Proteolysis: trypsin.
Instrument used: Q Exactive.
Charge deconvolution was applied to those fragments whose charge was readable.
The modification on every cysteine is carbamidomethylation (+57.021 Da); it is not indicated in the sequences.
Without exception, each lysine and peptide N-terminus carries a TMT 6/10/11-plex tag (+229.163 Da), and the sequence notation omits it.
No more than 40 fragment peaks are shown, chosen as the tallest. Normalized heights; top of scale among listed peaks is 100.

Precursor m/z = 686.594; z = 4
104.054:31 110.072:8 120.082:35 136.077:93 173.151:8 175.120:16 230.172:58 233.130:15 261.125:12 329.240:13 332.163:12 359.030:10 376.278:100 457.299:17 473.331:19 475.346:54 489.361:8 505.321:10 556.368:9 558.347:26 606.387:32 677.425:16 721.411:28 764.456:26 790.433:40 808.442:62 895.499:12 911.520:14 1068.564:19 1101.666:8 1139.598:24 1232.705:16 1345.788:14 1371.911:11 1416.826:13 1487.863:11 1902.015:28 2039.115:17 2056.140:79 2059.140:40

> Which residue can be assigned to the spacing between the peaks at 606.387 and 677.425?
A residue mass of 71.037, that of alanine (A), matches the observed gap of 71.038.

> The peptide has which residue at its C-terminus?
Lysine, i.e. K.

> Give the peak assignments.
376.278 = y1 +K, 475.346 = y2 +V, 606.387 = y3 +M, 677.425 = y4 +A, 764.456 = y5 +S, 895.499 = y6 +M, 329.240 = b1 +V, 457.299 = b2 +Q, 558.347 = b3 +T, 721.411 = b4 +Y, 808.442 = b5 +S, 1068.564 = b7 +PY, 1139.598 = b8 +A, 790.433 = b5-18, 233.130 = PY-28 internal, 261.125 = PY internal, 332.163 = PYA internal, 104.054 = immonium M, 136.077 = immonium Y, 230.172 = whole tag

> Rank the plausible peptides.
VQTYSPYAYDGATAMMSAMVK, 0.99

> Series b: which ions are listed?
b1, b2, b3, b4, b5, b7 and b8.

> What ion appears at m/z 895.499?
What appears at m/z 895.499 is y6, namely the last 6 residues (MSAMVK), charge 1+.